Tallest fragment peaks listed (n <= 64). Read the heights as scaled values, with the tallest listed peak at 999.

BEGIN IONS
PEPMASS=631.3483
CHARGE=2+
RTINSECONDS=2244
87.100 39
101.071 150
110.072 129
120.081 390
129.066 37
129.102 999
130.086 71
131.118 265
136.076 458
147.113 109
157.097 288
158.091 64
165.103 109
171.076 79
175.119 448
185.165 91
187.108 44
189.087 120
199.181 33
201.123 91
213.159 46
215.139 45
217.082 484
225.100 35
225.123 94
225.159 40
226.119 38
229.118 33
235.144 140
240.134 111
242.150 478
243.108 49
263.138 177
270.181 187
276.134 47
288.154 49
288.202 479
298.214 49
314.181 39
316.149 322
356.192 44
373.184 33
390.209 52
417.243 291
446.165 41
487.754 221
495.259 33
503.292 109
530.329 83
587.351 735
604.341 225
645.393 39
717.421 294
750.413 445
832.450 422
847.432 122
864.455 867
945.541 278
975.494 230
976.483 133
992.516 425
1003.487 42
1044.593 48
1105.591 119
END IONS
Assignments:
175.119  y1 +R
288.202  y2 +L
417.243  y3 +E
530.329  y4 +I
587.351  y5 +G
750.413  y6 +Y
864.455  y7 +N
992.516  y8 +Q
1105.591  y9 +L
157.097  b2 +GV
270.181  b3 +L
158.091  y1-NH3
847.432  y7-NH3
975.494  y8-NH3
487.754  y8-H2O++
495.259  b5-NH3
129.102  a2
185.165  internal-VL-CO
213.159  internal-VL
242.150  internal-LQ
243.108  internal-QN
356.192  internal-LQN
101.071  imm Q
136.076  imm Y
Assignment: GVLQNYGIELR (confidence 0.99)
Mods: none
Elemental formula: C56H92N16O17
Theoretical neutral mass: 1260.6826 Da
Precursor error: -0.5 ppm
Share of listed intensity explained: 60%
Bond coverage: 9 of 10
Precursor neutral mass: 1260.682 Da
Order not shown by the fragments: G1-V2

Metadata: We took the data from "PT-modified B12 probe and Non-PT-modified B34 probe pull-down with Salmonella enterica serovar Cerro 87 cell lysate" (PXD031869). Sample source (organism): Salmonella enterica subsp. enterica serovar Cerro. Experimental condition: strain: Cerro 87; material: cell lysate pull-down; medium: LB; treatment: PT-modified DNA probe B12 pull-down. Protease: trypsin. Recorded on Q Exactive.